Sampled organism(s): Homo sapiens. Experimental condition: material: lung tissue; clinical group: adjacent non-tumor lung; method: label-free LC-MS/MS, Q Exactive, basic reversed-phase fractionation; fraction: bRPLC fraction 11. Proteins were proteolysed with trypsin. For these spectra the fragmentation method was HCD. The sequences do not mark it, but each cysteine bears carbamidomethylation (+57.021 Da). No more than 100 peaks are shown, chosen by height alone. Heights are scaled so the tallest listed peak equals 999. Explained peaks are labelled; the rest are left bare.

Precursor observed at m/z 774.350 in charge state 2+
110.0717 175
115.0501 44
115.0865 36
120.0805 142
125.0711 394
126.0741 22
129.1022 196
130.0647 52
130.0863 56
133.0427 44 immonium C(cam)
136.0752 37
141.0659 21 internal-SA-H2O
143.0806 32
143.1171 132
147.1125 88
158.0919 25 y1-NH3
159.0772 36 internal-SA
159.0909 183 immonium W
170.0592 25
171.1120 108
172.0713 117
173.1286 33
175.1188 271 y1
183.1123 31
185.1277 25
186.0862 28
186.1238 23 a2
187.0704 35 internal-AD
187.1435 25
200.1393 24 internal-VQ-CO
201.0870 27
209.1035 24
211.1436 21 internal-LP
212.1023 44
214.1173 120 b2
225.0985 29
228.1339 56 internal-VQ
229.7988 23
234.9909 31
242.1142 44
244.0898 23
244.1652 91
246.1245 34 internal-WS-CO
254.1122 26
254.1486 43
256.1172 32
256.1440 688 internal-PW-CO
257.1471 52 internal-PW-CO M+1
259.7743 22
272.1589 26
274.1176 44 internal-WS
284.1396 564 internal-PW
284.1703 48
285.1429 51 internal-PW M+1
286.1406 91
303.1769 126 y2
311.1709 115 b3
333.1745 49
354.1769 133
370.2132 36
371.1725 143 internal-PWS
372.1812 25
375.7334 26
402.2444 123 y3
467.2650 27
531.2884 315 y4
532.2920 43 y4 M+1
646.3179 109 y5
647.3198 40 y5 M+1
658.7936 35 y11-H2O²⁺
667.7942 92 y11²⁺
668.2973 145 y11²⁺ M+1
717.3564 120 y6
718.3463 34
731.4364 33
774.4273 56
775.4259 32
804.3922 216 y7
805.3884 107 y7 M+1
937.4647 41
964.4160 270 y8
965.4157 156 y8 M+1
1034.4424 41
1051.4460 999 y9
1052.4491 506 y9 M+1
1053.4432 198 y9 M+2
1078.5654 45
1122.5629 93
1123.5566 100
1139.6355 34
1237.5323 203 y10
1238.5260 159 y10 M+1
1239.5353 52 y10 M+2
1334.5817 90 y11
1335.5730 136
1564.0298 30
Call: [Carbamyl]-GLPWSCSADEVQR [99%]
Theoretical neutral mass: 1546.6834 Da; Share of listed intensity explained: 66%; Source protein: Heterogeneous nuclear ribonucleoprotein H (HNRNPH1, P31943); Protein positions: 17-29; Residues whose order the peaks leave open: G1-L2